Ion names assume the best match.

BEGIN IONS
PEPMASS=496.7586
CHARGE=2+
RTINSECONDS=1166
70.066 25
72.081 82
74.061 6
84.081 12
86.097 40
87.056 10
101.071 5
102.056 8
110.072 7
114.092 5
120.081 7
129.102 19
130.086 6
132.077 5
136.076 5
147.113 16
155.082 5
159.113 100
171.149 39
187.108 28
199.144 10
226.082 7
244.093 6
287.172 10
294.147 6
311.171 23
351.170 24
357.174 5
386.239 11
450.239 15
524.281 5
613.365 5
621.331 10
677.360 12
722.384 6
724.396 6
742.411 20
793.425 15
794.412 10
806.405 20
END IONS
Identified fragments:
72.081,Imm-V
84.081,Imm-K-NH3
86.097,Imm-L/I
87.056,Imm-N
102.056,Imm-E
129.102,y1-H2O
130.086,y1-NH3
147.113,y1
159.113,a2
187.108,b2
226.082,EN-H2O internal
244.093,EN internal
287.172,y3-CH4SO
294.147,y2
351.170,y3
357.174,ENI internal
386.239,y4-CH4SO
450.239,y4
613.365,y6-CH4SO
677.360,y6
742.411,y7-CH4SO
806.405,y7
Proposed peptide: SVENIVGM[+15.9949]K [99%]
PTMs: oxidation on M8
Chemical formula: C41H73N11O15S
Precursor mass error: +1.8 ppm
Share of listed intensity explained: 70%
Source protein: 4-hydroxy-tetrahydrodipicolinate synthase (dapA, B0M935)
Residues: 158-166
Taxon: Anaerostipes caccae
Measured neutral mass: 991.503 Da
Order taken from the database: S1-V2, N4-I5

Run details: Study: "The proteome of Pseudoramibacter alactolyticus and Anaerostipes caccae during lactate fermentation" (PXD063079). The study's record names Anaerostipes caccae and Pseudoramibacter alactolyticus. Experimental condition: material: cells; time: mid-exponential phase. Proteins were digested with trypsin. MS2 spectra: HCD, acquired on Q Exactive.